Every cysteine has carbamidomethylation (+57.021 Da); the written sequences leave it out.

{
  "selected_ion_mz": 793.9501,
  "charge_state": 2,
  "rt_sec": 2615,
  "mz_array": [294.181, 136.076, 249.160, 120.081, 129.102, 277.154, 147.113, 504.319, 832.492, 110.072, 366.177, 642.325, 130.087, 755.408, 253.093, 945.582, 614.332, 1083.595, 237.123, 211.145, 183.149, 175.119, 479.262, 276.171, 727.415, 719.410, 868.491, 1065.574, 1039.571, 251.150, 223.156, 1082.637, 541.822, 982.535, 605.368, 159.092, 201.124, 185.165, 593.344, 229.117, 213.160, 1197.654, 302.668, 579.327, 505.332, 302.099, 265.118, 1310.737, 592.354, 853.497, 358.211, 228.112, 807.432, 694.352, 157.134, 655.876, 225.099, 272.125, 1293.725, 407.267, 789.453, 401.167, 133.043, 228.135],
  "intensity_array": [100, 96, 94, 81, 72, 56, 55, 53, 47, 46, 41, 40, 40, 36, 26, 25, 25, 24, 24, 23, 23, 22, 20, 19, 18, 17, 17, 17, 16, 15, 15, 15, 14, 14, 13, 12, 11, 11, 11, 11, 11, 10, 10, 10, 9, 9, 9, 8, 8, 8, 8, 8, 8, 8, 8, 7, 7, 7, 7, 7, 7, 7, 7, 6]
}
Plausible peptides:
1. YLLDHILNTPIFK, probability 0.99
Modifications: none; Formula: C77H119N17O19; Explained intensity: 85%; Backbone bonds with an ion: 11 of 12; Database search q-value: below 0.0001; Observed mass: 1585.886 Da; Residues whose order the peaks leave open: Y1-L2
Explained peaks:
mz,ion
110.072,imm H
120.081,imm F
129.102,y1-18
130.087,y1-17
136.076,imm Y
147.113,y1
183.149,int PI-28
201.124,int LD-28
211.145,int PI
223.156,int HI-28
225.099,int DH-28
228.135,int LN
229.117,int LD
249.160,a2
251.150,int HI
253.093,int DH
276.171,y2-18
277.154,b2
294.181,y2
358.211,int PIF
366.177,int LDH
407.267,y3
479.262,int LLDH
504.319,y4
541.822,y9(2+)
605.368,y5
614.332,a5
642.325,b5
655.876,y11(2+)
719.410,y6
727.415,a6
755.408,b6
832.492,y7
868.491,b7
945.582,y8
982.535,b8
1065.574,b9-18
1082.637,y9
1083.595,b9
1197.654,y10
1293.725,b11
1310.737,y11

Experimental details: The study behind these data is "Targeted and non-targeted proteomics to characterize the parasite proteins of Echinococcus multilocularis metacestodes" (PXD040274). The biological source of the sample is Echinococcus multilocularis. The sample: material: metacestode vesicle tissue; method: nanoLC C18, Q Exactive, data-dependent label-free. Proteins were proteolysed with trypsin. Fragmentation used: HCD.